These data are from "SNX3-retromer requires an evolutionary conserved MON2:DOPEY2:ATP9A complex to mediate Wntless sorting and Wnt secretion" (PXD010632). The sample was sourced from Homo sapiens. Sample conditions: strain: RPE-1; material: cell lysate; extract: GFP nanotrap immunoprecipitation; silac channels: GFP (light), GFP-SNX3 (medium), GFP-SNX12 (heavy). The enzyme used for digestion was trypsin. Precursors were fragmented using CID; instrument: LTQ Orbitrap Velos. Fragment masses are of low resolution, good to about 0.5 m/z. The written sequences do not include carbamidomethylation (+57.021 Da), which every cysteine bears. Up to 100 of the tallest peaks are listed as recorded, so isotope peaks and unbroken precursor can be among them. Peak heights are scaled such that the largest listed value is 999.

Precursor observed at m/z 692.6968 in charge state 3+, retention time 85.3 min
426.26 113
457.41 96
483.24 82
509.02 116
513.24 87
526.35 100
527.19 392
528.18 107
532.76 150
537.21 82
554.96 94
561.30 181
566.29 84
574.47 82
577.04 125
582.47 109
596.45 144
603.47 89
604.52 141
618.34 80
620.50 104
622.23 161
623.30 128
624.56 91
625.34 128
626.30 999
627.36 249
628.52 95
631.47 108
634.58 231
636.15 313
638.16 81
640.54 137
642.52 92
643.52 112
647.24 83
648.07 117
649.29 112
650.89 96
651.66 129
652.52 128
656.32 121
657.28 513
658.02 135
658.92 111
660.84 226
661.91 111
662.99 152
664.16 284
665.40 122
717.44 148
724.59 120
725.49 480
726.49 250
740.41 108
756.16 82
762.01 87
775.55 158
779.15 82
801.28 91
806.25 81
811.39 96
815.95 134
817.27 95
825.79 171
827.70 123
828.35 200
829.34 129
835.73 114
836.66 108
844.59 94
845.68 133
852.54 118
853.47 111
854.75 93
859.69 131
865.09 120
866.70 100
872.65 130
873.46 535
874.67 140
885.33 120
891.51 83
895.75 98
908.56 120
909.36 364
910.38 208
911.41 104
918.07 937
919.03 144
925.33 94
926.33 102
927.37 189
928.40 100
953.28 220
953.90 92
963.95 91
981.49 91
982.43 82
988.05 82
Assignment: GLCGSCNK(+8)PIAGQVVTALGR(+10)
How sure: confident, 99%
Other contenders: none close
PTMs: a heavy SILAC label on K8 and a heavy SILAC label on R20
Formula: C73[13C]12H148N22[15N]6O27S2
Error: -2.4 ppm
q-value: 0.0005
Species: Homo sapiens
Peak labels: 426.26: y4; 527.19: y5; 528.18: y5+i; 596.45: y12²⁺; 626.30: y6; 627.36: y6+i; 636.15: y18³⁺; 725.49: y7; 726.49: y7+i; 775.55: b15²⁺; 873.46: y17²⁺; 885.33: b8; 918.07: b18²⁺; 981.49: y10